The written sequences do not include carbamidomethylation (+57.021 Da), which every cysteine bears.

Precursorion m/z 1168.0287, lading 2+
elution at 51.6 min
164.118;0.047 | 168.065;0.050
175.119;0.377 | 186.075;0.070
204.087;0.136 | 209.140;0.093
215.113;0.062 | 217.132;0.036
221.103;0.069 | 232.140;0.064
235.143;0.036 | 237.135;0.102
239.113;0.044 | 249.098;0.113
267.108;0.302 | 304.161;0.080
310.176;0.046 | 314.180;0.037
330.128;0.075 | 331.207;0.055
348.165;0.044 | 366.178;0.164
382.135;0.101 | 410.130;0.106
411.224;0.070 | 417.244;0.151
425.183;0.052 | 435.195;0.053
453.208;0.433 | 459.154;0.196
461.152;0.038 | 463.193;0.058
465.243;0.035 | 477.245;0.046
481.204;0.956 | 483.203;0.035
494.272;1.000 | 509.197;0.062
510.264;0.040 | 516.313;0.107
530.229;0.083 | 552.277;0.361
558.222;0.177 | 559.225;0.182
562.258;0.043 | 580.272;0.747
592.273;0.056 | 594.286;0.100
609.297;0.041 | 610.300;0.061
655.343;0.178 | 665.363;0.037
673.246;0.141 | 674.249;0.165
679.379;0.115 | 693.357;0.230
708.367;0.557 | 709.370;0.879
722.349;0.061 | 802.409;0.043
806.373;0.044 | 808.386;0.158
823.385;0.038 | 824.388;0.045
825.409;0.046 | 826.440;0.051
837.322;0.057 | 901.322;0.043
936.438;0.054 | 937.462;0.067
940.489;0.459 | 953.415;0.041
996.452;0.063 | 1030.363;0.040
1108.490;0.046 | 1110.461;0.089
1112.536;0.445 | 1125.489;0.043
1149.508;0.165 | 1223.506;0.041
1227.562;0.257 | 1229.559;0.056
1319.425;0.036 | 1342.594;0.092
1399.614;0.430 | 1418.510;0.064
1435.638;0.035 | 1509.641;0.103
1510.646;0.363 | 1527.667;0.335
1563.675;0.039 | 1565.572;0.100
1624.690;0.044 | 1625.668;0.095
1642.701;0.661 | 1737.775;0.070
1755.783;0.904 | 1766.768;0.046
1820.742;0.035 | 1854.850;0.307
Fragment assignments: 175.12 [y1]; 304.16 [y2]; 417.24 [y3]; 516.31 [y4]; 679.38 [y5]; 826.44 [y6]; 940.49 [y7]; 1112.54 [y9]; 1227.56 [y10]; 1342.59 [y11]; 1399.61 [y12]; 1527.67 [y13]; 1642.70 [y14]; 1755.78 [y15]; 1854.85 [y16]; 996.45 [y17^2]; 481.20 [b4]; 580.27 [b5]; 693.36 [b6]; 808.39 [b7]; 936.44 [b8]; 1108.49 [b10]; 1223.51 [b11]; 1510.65 [y13-17]; 1624.69 [y14-18]; 1625.67 [y14-17]; 1737.78 [y15-18]; 463.19 [b4-18]; 562.26 [b5-18]; 453.21 [a4]; 552.28 [a5]; 665.36 [a6]; 209.14 [int. HV-28]; 237.14 [int. HV]; 239.11 [int. EH-28]; 249.10 [int. EH-18]; 267.11 [int. EH]; 348.17 [int. EHV-18]; 366.18 [int. EHV]; 382.14 [int. DEH]; 425.18 [int. NFY]; 465.24 [int. HVID]
Candidate: VDEHVIDQGDDGDNFYVIER
Match probability: 99%
Modified residues: none
Chemical formula: C100H147N27O38
Monoisotopic mass: 2334.0400 Da
Explained intensity: 60%
Bond coverage: 16 of 19
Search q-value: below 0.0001
Measured neutral mass: 2334.043 Da
Residues the ladder does not order: V1-E3, G12-D13

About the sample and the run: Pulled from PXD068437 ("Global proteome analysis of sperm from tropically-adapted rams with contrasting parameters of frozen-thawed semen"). This one is from Ovis aries. Conditions of this sample: strain: hair sheep. Digestion was done with trypsin. Recorded on Q Exactive Plus.